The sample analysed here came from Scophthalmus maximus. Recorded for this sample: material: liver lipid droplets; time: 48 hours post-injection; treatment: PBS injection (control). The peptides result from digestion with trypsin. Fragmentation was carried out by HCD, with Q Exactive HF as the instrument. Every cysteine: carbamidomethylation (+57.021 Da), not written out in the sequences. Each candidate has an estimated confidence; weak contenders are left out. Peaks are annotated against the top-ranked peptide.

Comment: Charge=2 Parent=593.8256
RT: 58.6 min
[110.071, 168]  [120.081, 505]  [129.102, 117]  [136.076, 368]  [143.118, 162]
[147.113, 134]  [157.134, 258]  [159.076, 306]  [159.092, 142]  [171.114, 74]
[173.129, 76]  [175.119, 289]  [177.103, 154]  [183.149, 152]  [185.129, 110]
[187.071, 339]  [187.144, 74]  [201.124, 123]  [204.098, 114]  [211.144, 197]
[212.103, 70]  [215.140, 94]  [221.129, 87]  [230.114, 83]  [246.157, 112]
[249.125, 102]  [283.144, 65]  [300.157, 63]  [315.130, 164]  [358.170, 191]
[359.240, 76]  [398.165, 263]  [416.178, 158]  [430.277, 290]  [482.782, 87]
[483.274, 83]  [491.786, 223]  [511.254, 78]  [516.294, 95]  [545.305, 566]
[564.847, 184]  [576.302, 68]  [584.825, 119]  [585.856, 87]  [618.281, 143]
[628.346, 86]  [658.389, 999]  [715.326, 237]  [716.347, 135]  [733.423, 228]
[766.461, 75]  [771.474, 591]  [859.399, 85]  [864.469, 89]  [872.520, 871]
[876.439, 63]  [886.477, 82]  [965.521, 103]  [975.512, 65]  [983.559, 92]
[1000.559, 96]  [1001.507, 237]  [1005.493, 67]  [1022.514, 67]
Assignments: 175.119 y1 +R | 246.157 y2 +A | 359.240 y3 +I | 430.277 y4 +A | 545.305 y5 +D | 658.389 y6 +L | 771.474 y7 +L | 872.520 y8 +T | 187.071 b2 +DA | 315.130 b3 +Q | 416.178 b4 +T | 983.559 y9-NH3 | 491.786 y9-H2O 2+ | 398.165 b4-H2O | 511.254 b5-H2O | 159.076 a2 | 584.825 precursor-H2O 2+ | 157.134 int. AI-CO | 185.129 int. AI | 187.144 int. TL-CO | 212.103 int. QT-H2O | 215.140 int. TL | 230.114 int. QT | 300.157 int. LDA
Proposed peptides: {"DAQTLLDAIAR": "very strong, 99%"}
Mods: none; Formula: C50H87N15O18; Theoretical neutral mass: 1185.6354 Da; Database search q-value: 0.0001; Observed mass: 1185.637 Da; Order not fixed by the main ion series: D1-A2